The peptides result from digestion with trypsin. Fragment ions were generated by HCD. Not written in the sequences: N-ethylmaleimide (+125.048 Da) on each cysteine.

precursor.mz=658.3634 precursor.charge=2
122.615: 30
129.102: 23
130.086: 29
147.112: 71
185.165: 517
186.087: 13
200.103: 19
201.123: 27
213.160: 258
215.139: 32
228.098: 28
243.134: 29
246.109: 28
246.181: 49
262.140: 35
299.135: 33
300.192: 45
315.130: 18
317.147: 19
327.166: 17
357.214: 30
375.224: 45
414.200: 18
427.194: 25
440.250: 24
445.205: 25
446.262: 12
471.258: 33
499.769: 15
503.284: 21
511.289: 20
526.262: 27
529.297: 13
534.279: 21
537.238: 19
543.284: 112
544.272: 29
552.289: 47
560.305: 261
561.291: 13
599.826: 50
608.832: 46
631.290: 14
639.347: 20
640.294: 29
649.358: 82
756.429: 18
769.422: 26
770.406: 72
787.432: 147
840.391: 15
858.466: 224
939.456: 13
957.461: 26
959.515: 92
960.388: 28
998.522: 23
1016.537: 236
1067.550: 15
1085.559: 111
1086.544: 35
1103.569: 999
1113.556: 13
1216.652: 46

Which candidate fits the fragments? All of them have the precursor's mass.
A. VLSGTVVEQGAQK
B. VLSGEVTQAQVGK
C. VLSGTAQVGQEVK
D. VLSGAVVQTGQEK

VLSGTAQVGQEVK, candidate C. Matched b and y ion counts: 11 for A, 10 for B, 18 for C and 10 for D.

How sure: 0.99
Labelled peaks: y1-H2O = 129.102 | y1-NH3 = 130.086 | y1 = 147.112 | a2 = 185.165 | int(GQ) = 186.087 | int(AQ) = 200.103 | int(LS) = 201.123 | b2 = 213.160 | int(SGT-H2O) = 228.098 | int(SGT) = 246.109 | y2 = 246.181 | b3 = 300.192 | int(GQE) = 315.130 | int(SGTA) = 317.147 | b4 = 357.214 | y3 = 375.224 | int(VGQE) = 414.200 | b5-H2O = 440.250 | y9-H2O²⁺ = 471.258 | y10-H2O²⁺ = 499.769 | y4 = 503.284 | b6-H2O = 511.289 | b6 = 529.297 | y11²⁺ = 552.289 | y5 = 560.305 | y12-H2O²⁺ = 599.826 | y12²⁺ = 608.832 | b7-H2O = 639.347 | p-H2O²⁺ = 649.358 | b8 = 756.429 | y7-H2O = 769.422 | y7-NH3 = 770.406 | y7 = 787.432 | y8 = 858.466 | y9 = 959.515 | y10-H2O = 998.522 | y10 = 1016.537 | y11-H2O = 1085.559 | y11-NH3 = 1086.544 | y11 = 1103.569 | y12 = 1216.652